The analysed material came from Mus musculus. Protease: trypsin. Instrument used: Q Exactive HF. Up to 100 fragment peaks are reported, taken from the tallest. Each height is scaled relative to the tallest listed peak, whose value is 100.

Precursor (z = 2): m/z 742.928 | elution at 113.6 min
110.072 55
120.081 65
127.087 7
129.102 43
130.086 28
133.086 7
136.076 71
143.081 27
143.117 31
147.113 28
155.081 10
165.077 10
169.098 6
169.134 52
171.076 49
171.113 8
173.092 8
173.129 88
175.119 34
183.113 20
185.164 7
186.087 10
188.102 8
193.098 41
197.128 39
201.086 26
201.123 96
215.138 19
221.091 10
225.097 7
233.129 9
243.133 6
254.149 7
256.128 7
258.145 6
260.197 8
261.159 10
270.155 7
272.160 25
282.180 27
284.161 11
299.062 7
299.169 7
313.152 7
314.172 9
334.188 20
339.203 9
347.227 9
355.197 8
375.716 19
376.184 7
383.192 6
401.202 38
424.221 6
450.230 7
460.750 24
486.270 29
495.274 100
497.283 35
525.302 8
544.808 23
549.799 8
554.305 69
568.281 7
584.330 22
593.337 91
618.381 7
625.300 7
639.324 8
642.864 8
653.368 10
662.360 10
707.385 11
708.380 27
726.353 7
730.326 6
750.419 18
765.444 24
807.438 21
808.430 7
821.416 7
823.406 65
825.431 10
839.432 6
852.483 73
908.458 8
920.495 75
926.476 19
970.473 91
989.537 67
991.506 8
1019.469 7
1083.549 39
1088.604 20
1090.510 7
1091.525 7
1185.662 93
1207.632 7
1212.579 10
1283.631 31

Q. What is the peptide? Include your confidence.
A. ISVPVHSFASLSLK (confidence 99%)

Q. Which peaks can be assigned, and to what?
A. y1 = 147.113 | y2 = 260.197 | y3 = 347.227 | y6 = 618.381 | y7 = 765.444 | y8 = 852.483 | y9 = 989.537 | y9^2+ = 495.274 | y10 = 1088.604 | y10^2+ = 544.808 | y11 = 1185.662 | y11^2+ = 593.337 | y12^2+ = 642.864 | b2 = 201.123 | y1-18 = 129.102 | y1-17 = 130.086 | y9-18^2+ = 486.270 | y11-18^2+ = 584.330 | b2-18 = 183.113 | b3-18 = 282.180 | b9-18 = 920.495 | b9-18^2+ = 460.750 | b12-18 = 1207.632 | a2 = 173.129 | internal VP-28 = 169.134 | internal VP = 197.128 | internal HS = 225.097 | internal ASL-18 = 254.149 | internal ASL = 272.160 | internal SVP = 284.161 | internal PVH = 334.188 | internal PVHSFA = 639.324 | immonium H = 110.072 | immonium F = 120.081

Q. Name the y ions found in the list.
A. y1, y2, y3, y6, y7, y8, y9, y10, y11 and y12.

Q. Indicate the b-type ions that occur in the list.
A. b2.

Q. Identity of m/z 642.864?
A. m/z 642.864: y12^2+, the last 12 residues (VPVHSFASLSLK), charge 2+.